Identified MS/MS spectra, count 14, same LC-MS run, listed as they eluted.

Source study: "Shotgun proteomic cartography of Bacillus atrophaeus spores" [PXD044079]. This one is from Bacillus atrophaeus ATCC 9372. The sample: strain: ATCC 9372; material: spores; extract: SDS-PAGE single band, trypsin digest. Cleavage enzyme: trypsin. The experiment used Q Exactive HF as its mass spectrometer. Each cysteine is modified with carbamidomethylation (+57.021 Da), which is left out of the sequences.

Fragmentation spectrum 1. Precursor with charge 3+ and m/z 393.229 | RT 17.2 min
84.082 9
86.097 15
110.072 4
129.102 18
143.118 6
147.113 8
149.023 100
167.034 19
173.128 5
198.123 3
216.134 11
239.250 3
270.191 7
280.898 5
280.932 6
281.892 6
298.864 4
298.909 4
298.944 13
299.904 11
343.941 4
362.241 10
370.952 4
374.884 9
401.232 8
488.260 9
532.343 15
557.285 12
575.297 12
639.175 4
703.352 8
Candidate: RLMSSAGISKK, secure, 99%
Molecular formula: C49H92N16O15S; Taxon: Bacillus atrophaeus; Residues whose order the peaks leave open: R1-L2, S9-K10
Assignments: 84.082 = imm(K-NH3) | 86.097 = imm(L/I) | 129.102 = y1-H2O | 147.113 = y1 | 270.191 = b2 | 362.241 = y3 | 401.232 = b3 | 488.260 = b4 | 532.343 = y5 | 557.285 = b5-H2O | 575.297 = b5 | 703.352 = b7

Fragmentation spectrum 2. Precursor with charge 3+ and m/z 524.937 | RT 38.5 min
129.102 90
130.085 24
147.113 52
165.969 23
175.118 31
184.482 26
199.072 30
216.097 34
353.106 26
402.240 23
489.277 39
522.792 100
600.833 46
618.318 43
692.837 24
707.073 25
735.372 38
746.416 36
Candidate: NEEGVGAGIKESGVAR, probable, 90%
Molecular formula: C64H109N21O25; Taxon: Bacillus atrophaeus; Residues whose order the peaks leave open: N1-E3, G4-V5, G6-I9, G13-A15
Assignments: 175.118 = y1 | 216.097 = a2 | 402.240 = y4 | 489.277 = y5 | 522.792 = y11++ | 600.833 = y13++ | 618.318 = y6 | 746.416 = y7

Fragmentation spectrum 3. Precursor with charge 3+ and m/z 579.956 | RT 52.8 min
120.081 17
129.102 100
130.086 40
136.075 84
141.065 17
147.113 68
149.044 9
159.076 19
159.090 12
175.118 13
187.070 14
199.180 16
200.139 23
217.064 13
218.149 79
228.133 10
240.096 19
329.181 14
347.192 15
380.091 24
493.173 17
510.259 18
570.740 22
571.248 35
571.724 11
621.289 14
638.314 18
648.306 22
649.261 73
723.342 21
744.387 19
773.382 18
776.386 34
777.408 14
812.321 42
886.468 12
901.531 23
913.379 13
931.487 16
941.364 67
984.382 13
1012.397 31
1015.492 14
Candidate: GESTRLEIEWM[Oxidation]DKK, probable, 90%
Molecular formula: C74H120N20O26S; Taxon: Bacillus atrophaeus; Residues whose order the peaks leave open: G1-E2, S3-E7, W10-K13
Assignments: 129.102 = y1-H2O | 130.086 = y1-NH3 | 147.113 = y1 | 159.076 = a2 | 159.090 = imm(W) | 187.070 = b2 | 723.342 = y5 | 744.387 = y12-CH4SO++ | 773.382 = b7 | 776.386 = y12++ | 886.468 = b8 | 1015.492 = b9

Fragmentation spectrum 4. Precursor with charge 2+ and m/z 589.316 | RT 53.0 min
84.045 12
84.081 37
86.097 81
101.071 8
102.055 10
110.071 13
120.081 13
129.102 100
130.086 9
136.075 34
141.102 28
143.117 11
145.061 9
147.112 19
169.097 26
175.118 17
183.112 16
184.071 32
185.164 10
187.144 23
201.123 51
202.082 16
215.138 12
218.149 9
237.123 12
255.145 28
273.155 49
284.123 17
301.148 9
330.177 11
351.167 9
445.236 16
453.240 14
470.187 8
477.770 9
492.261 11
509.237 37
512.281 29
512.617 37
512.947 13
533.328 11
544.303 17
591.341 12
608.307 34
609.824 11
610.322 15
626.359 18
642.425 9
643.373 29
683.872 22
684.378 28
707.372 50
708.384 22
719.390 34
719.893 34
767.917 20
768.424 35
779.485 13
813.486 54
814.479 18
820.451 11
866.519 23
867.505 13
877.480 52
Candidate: GSGVGIVVGTGM[Oxidation]K, secure, 99%
Molecular formula: C49H88N14O17S; Taxon: Bacillus atrophaeus; Residues whose order the peaks leave open: G1-S2, G9-T10, G11-M12
Assignments: 84.081 = imm(K-NH3) | 86.097 = imm(L/I) | 129.102 = y1-H2O | 130.086 = y1-NH3 | 145.061 = b2 | 147.112 = y1 | 184.071 = b3-H2O | 202.082 = b3 | 273.155 = a4 | 301.148 = b4 | 351.167 = y3 | 445.236 = y5-CH4SO | 453.240 = b6-H2O | 509.237 = y5 | 544.303 = y6-CH4SO | 608.307 = y6 | 643.373 = y7-CH4SO | 707.372 = y7 | 820.451 = y8 | 877.480 = y9

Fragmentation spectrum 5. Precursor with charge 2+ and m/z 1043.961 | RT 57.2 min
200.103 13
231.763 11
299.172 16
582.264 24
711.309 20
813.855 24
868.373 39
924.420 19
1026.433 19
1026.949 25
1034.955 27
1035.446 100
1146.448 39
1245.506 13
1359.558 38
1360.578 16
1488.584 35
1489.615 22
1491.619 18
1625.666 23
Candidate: QAVYHENVYDSSEENFR, probable, 90%
Molecular formula: C90H127N25O33; Taxon: Bacillus atrophaeus; Residues whose order the peaks leave open: Q1-A2, Y9-D10, S11-R17
Assignments: 200.103 = b2 | 299.172 = b3 | 582.264 = b5-NH3 | 711.309 = b6-NH3 | 868.373 = y7 | 924.420 = b8-NH3 | 1034.955 = precursor-H2O++ | 1035.446 = precursor-NH3++ | 1146.448 = y9 | 1245.506 = y10 | 1359.558 = y11 | 1488.584 = y12 | 1625.666 = y13

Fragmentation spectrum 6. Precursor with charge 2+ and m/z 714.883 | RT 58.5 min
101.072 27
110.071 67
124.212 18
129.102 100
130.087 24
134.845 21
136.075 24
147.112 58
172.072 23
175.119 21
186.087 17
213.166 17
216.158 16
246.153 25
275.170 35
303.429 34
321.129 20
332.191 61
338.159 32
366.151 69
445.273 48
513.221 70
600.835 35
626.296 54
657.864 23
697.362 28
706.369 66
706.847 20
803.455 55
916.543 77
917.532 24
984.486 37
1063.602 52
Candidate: NGGHFITSGIIGQK, secure, 99%
Molecular formula: C63H101N19O19; Taxon: Bacillus atrophaeus; Residues whose order the peaks leave open: T7-I10
Assignments: 101.072 = imm(Q) | 110.071 = imm(H) | 129.102 = y1-H2O | 130.087 = y1-NH3 | 147.112 = y1 | 172.072 = b2 | 186.087 = int(GQ) | 275.170 = y2 | 332.191 = y3 | 366.151 = b4 | 445.273 = y4 | 513.221 = b5 | 600.835 = y11++ | 626.296 = b6 | 657.864 = y13++ | 706.369 = precursor-NH3++ | 803.455 = y8 | 916.543 = y9 | 984.486 = b10 | 1063.602 = y10

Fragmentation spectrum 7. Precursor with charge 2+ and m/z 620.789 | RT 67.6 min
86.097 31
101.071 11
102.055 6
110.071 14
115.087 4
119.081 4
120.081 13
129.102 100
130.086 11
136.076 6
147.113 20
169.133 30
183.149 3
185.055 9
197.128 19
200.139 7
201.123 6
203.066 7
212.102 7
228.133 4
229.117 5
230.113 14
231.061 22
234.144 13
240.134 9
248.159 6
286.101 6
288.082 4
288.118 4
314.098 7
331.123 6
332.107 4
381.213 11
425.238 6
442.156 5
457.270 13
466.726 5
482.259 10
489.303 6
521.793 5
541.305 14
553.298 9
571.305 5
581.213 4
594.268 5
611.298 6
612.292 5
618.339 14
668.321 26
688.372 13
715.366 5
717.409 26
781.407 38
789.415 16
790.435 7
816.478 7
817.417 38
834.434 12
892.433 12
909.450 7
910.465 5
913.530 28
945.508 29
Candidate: DDTQLDATFSK, secure, 99%
Molecular formula: C52H81N13O22; Taxon: Bacillus atrophaeus; Residues whose order the peaks leave open: none
Assignments: 86.097 = imm(L/I) | 101.071 = imm(Q) | 120.081 = imm(F) | 129.102 = y1-H2O | 130.086 = y1-NH3 | 147.113 = y1 | 203.066 = a2 | 231.061 = b2 | 234.144 = y2 | 288.118 = int(DAT) | 314.098 = b3-H2O | 332.107 = b3 | 381.213 = y3 | 442.156 = b4-H2O | 482.259 = y4 | 553.298 = y5 | 668.321 = y6 | 781.407 = y7 | 892.433 = y8-NH3
Probable co-eluting peptide: AARLEFEKPVVELQTK (3+, m/z 620.02): 248.159 = y2 | 489.303 = y4 | 541.305 = b5 | 688.372 = b6 | 717.409 = y6 | 816.478 = y7 | 817.417 = b7 | 913.530 = y8 | 945.508 = b8

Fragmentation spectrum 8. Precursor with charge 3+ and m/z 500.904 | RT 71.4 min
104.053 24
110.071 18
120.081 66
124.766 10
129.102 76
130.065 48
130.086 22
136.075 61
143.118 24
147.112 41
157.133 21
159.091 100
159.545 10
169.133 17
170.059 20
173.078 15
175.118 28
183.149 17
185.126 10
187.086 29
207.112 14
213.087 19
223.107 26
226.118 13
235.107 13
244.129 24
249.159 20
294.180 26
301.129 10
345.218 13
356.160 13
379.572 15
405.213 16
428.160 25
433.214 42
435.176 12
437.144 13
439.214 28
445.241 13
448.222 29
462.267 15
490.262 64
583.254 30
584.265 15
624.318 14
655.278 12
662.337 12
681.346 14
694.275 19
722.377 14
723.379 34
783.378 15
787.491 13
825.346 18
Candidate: KDFVWNQCEFK, secure, 99%
Molecular formula: C69H97N17O19S; Taxon: Bacillus atrophaeus; Residues whose order the peaks leave open: K1-D2, F3-V4, C8-E9
Assignments: 120.081 = imm(F) | 129.102 = y1-H2O | 130.086 = y1-NH3 | 147.112 = y1 | 159.091 = imm(W) | 226.118 = b2-H2O | 244.129 = b2 | 294.180 = y2 | 356.160 = y5++ | 405.213 = y3-H2O | 437.144 = int(CEF) | 462.267 = a4 | 490.262 = b4 | 583.254 = y4 | 694.275 = y5-NH3 | 825.346 = y6

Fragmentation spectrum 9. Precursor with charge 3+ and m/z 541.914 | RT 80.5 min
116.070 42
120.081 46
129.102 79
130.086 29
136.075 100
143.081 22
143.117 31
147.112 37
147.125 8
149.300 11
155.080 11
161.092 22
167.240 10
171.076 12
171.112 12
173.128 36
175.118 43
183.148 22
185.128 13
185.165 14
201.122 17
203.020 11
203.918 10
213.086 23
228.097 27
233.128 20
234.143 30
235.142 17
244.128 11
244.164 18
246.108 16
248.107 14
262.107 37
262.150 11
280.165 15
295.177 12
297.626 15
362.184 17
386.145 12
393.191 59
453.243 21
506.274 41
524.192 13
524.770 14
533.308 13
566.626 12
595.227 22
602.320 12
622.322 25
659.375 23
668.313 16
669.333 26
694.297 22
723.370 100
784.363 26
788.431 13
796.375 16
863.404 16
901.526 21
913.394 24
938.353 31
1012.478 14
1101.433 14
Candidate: QSGMHAVEDYIMSR, secure, 99%
Molecular formula: C67H106N20O23S2; Taxon: Bacillus atrophaeus; Residues whose order the peaks leave open: Q1-A6
Assignments: 136.075 = imm(Y) | 175.118 = y1 | 262.107 = b5-H2O++ | 262.150 = y2 | 297.626 = b6-H2O++ | 386.145 = b4-H2O | 393.191 = y3 | 506.274 = y4 | 524.192 = b5-NH3 | 595.227 = b6-NH3 | 669.333 = y5 | 694.297 = b7-NH3 | 784.363 = y6 | 913.394 = y7 | 938.353 = b9-NH3 | 1012.478 = y8 | 1101.433 = b10-NH3

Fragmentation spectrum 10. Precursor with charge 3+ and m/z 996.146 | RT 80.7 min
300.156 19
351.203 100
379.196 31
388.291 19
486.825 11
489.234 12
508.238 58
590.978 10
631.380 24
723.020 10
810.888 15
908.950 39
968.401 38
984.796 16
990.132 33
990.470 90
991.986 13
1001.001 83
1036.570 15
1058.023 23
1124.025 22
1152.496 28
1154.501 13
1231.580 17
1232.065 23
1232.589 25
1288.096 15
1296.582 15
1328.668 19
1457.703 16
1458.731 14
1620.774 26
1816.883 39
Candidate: QPGIESEMNPSPVYEYENYKGADKLK, probable, 90%
Molecular formula: C132H200N32O45S; Taxon: Bacillus atrophaeus; Residues whose order the peaks leave open: Q1-E5, S6-M8, P10-S11, P12-V13, Y16-E17, N18-K20, G21-D23, K24-K26
Assignments: 379.196 = b4-NH3 | 388.291 = y3 | 489.234 = int(PVYE) | 508.238 = b5-NH3 | 631.380 = y6 | 810.888 = y13++ | 908.950 = y15++ | 968.401 = b9-H2O | 990.132 = precursor-H2O+++ | 990.470 = precursor-NH3+++ | 991.986 = y17-H2O++ | 1001.001 = y17++ | 1036.570 = y9 | 1058.023 = y18++ | 1152.496 = b11-H2O | 1231.580 = y21++ | 1328.668 = y11 | 1457.703 = y12 | 1620.774 = y13 | 1816.883 = y15

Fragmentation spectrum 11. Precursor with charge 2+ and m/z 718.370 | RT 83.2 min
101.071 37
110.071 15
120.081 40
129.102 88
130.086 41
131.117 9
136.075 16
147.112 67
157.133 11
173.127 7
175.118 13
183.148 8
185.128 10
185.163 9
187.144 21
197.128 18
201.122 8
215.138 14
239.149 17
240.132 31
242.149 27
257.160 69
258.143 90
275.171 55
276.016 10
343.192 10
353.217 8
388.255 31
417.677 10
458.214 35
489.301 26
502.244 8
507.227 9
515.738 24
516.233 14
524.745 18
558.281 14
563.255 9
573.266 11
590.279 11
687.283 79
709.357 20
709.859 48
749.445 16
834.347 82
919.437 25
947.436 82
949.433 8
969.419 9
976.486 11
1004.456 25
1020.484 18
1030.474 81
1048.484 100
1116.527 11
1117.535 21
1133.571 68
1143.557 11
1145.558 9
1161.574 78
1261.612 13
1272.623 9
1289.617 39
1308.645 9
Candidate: RWDNDFLTIQK, secure, 99%
Molecular formula: C65H98N18O19; Taxon: Bacillus atrophaeus; Residues whose order the peaks leave open: R1-D3, N4-D5
Assignments: 101.071 = imm(Q) | 120.081 = imm(F) | 129.102 = y1-H2O | 130.086 = y1-NH3 | 147.112 = y1 | 187.144 = int(LT-CO) | 197.128 = int(LT-H2O) | 215.138 = int(LT) | 242.149 = int(IQ) | 257.160 = y2-H2O | 258.143 = y2-NH3 | 275.171 = y2 | 388.255 = y3 | 417.677 = b6++ | 458.214 = b3 | 489.301 = y4 | 515.738 = b8-H2O++ | 516.233 = b8-NH3++ | 524.745 = b8++ | 687.283 = b5 | 709.357 = precursor-H2O++ | 709.859 = precursor-NH3++ | 834.347 = b6 | 919.437 = a7 | 947.436 = b7 | 1020.484 = a8 | 1030.474 = b8-H2O | 1048.484 = b8 | 1133.571 = a9 | 1143.557 = b9-H2O | 1161.574 = b9 | 1261.612 = y10-H2O | 1289.617 = b10

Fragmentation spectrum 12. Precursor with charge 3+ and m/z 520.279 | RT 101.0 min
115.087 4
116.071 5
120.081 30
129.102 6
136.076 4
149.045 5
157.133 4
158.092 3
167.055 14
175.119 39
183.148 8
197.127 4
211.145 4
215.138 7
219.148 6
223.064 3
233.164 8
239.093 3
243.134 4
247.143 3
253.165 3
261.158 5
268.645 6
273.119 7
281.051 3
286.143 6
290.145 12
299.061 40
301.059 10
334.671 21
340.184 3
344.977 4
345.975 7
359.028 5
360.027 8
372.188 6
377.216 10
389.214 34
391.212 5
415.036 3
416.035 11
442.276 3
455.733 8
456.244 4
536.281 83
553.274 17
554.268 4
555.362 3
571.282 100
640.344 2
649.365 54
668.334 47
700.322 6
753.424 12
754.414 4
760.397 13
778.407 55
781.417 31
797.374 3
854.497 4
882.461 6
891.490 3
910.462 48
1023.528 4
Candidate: IREGDPLEIFVDR, secure, 99%
Molecular formula: C69H111N19O22; Taxon: Bacillus atrophaeus; Residues whose order the peaks leave open: I1-D5
Assignments: 120.081 = imm(F) | 158.092 = y1-NH3 | 175.119 = y1 | 183.148 = int(PL-CO) | 211.145 = int(PL) | 215.138 = int(LE-CO) | 219.148 = int(FV-CO) | 233.164 = int(IF-CO) | 243.134 = int(LE) | 247.143 = int(FV) | 253.165 = b2-NH3 | 261.158 = int(IF) | 268.645 = y4++ | 273.119 = y2-NH3 | 286.143 = b5++ | 290.145 = y2 | 334.671 = b6++ | 340.184 = int(PLE) | 372.188 = y3-NH3 | 389.214 = y3 | 391.212 = b7++ | 455.733 = b8++ | 536.281 = y4 | 553.274 = b5-H2O | 571.282 = b5 | 640.344 = a6 | 649.365 = y5 | 668.334 = b6 | 753.424 = a7 | 760.397 = y6-H2O | 778.407 = y6 | 781.417 = b7 | 882.461 = a8 | 891.490 = y7 | 910.462 = b8

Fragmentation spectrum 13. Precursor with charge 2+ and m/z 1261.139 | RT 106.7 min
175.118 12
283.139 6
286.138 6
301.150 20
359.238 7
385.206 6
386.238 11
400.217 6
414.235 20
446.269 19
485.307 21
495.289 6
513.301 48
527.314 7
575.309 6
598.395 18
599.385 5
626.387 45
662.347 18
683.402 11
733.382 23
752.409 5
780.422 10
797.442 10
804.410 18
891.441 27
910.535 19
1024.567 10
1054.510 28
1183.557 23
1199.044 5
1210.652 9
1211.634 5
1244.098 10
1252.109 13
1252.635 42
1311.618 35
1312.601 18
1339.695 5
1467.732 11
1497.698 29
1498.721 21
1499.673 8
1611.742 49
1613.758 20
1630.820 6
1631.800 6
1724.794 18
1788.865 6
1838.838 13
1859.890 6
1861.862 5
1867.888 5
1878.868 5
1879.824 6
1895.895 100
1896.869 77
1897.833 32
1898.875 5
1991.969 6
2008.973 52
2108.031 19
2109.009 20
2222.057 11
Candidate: KGDIVIGNLNWQEYSAASESALR, secure, 99%
Molecular formula: C110H173N31O37; Taxon: Bacillus atrophaeus; Residues whose order the peaks leave open: K1-D3, A21-L22
Assignments: 175.118 = y1 | 283.139 = b3-H2O | 286.138 = int(GDI) | 301.150 = b3 | 359.238 = y3 | 385.206 = int(GDIV) | 386.238 = a4 | 414.235 = b4 | 446.269 = y4 | 485.307 = a5 | 495.289 = b5-H2O | 513.301 = b5 | 575.309 = y5 | 626.387 = b6 | 662.347 = y6 | 683.402 = b7 | 733.382 = y7 | 780.422 = b8-NH3 | 797.442 = b8 | 804.410 = y8 | 891.441 = y9 | 910.535 = b9 | 1024.567 = b10 | 1054.510 = y10 | 1183.557 = y11 | 1210.652 = b11 | 1252.109 = precursor-H2O++ | 1252.635 = precursor-NH3++ | 1311.618 = y12 | 1467.732 = b13 | 1497.698 = y13 | 1611.742 = y14 | 1630.820 = b14 | 1724.794 = y15 | 1788.865 = b16 | 1838.838 = y16 | 1878.868 = y17-NH3 | 1895.895 = y17 | 1991.969 = y18-NH3 | 2008.973 = y18 | 2108.031 = y19

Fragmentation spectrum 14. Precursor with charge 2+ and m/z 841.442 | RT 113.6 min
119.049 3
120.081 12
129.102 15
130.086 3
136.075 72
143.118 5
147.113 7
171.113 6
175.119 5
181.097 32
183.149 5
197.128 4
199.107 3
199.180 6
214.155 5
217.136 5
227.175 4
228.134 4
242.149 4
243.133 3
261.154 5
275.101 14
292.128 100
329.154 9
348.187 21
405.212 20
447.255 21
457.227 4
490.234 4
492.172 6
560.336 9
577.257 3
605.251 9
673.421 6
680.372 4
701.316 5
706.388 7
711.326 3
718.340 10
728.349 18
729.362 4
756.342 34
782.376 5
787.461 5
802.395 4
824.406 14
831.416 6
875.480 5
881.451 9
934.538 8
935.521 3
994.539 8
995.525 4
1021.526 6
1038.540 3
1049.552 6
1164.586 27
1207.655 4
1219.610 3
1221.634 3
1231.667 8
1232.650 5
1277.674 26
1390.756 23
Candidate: YQIIDDFNLIVSNK, secure, 99%
Molecular formula: C77H120N18O24; Taxon: Bacillus atrophaeus; Residues whose order the peaks leave open: Y1-Q2
Assignments: 120.081 = imm(F) | 129.102 = y1-H2O | 130.086 = y1-NH3 | 136.075 = imm(Y) | 147.113 = y1 | 199.180 = int(II-CO) | 214.155 = int(QI-CO) | 227.175 = int(II) | 228.134 = int(NL) | 242.149 = int(QI) | 261.154 = y2 | 275.101 = b2-NH3 | 292.128 = b2 | 348.187 = y3 | 405.212 = b3 | 447.255 = y4 | 457.227 = int(IIDD) | 492.172 = int(DDFN) | 560.336 = y5 | 673.421 = y6 | 787.461 = y7 | 934.538 = y8 | 1049.552 = y9 | 1164.586 = y10 | 1277.674 = y11 | 1390.756 = y12